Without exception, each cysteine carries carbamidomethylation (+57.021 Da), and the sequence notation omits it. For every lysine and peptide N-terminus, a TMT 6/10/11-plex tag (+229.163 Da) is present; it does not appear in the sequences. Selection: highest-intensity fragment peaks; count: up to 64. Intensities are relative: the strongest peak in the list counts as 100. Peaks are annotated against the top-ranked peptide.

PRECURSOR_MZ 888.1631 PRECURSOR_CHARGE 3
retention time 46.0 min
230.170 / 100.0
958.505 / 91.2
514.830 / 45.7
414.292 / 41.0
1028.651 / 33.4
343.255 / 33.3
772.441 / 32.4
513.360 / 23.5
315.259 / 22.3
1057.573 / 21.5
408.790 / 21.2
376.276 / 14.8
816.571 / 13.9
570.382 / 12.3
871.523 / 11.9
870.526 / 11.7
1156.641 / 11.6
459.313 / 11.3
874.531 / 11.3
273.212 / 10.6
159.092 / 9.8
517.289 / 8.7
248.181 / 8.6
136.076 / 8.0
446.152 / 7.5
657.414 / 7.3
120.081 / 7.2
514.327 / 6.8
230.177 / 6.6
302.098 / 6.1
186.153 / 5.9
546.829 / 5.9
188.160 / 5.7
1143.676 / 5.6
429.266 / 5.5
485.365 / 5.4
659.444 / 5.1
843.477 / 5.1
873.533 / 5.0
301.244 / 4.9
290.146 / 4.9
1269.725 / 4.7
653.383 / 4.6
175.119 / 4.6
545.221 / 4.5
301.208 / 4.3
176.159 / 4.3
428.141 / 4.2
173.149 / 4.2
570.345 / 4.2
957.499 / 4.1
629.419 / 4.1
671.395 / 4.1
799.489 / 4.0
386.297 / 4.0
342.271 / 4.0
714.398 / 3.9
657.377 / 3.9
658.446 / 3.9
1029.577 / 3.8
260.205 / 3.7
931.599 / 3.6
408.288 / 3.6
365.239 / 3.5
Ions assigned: [(376.276, "y1+"), (546.829, "y5++"), (343.255, "b1+"), (414.292, "b2+"), (513.360, "b3+"), (570.382, "b4+"), (657.414, "b5+"), (772.441, "b6+"), (843.477, "b7+"), (958.505, "b8+"), (1057.573, "b9+"), (1156.641, "b10+"), (1269.725, "b11+"), (459.313, "y2-CH4SO+"), (816.571, "y3-CH4SO+"), (931.599, "y4-CH4SO+"), (1028.651, "y5-CH4SO+"), (514.830, "y5-CH4SO++"), (1143.676, "y6-CH4SO+"), (315.259, "a1+"), (386.297, "a2+"), (485.365, "a3+"), (629.419, "a5+"), (1029.577, "a9+"), (302.098, "int DAD"), (570.345, "int PDK"), (159.092, "imm(W)"), (230.170, "intact tag")]
Leading candidate: IAVGSDADVVIWDPDKM[Oxidation]K
ID confidence: 0.99
Elemental formula: C111[13C]12H199N24[15N]3O35S | Theoretical neutral mass: 2661.4656 Da | Mass error: +0.7 ppm | Backbone bonds with an ion: 13 of 17 | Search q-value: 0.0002 | Protein match: Dihydropyrimidinase-related protein 1 (Crmp1, Q62950) | Location: 401-418

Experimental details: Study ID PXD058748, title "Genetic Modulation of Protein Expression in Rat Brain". Sample source (organism): Rattus norvegicus. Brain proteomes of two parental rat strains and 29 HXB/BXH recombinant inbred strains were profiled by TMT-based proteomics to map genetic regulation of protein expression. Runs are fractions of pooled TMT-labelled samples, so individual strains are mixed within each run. The sample: material: whole brain. Enzyme used for proteolysis: trypsin. Instrument used: Orbitrap Fusion. Fragmentation used: HCD.